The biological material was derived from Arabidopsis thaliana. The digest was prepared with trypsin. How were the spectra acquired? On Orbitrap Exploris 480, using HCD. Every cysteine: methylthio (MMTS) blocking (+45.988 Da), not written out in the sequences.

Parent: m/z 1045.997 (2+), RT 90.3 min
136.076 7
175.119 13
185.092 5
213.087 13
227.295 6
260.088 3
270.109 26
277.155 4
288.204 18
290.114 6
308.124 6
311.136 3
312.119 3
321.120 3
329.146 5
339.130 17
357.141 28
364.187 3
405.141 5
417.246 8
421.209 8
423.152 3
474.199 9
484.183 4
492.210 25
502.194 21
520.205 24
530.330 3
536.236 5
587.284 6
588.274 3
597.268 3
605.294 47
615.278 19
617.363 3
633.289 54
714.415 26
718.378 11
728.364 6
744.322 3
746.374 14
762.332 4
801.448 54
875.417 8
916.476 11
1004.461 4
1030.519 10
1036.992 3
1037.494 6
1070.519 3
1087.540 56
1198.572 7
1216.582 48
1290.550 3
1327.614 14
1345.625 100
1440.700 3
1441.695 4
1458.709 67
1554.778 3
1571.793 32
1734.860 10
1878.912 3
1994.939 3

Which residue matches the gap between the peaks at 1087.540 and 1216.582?
Subtraction gives 129.042, which matches the residue mass of glutamate (E) (129.043).

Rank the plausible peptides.
1. PDGSYLIEEGNDSPSLELR	99%

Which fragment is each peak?
136.076: imm Y
175.119: y1
185.092: a2
213.087: b2
260.088: internal DGS
270.109: b3
277.155: internal YL
288.204: y2
290.114: internal GSY-18
308.124: internal GSY
329.146: a4
339.130: b4-18
357.141: b4
364.187: internal SYL
417.246: y3
421.209: internal GSYL
423.152: internal DGSY
492.210: a5
502.194: b5-18
520.205: b5
530.330: y4
605.294: a6
615.278: b6-18
617.363: y5
633.289: b6
714.415: y6
718.378: a7
728.364: b7-18
746.374: b7
801.448: y7
875.417: b8
916.476: y8
1004.461: b9
1030.519: y9
1036.992: parent-18(2+)
1037.494: parent-17(2+)
1070.519: y10-17
1087.540: y10
1198.572: y11-18
1216.582: y11
1290.550: b12
1327.614: y12-18
1345.625: y12
1440.700: y13-18
1441.695: y13-17
1458.709: y13
1554.778: y14-17
1571.793: y14
1734.860: y15
1878.912: y17

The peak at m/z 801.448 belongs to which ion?
Peak at m/z 801.448, assigned y7: the last 7 residues (SPSLELR), charge 1+.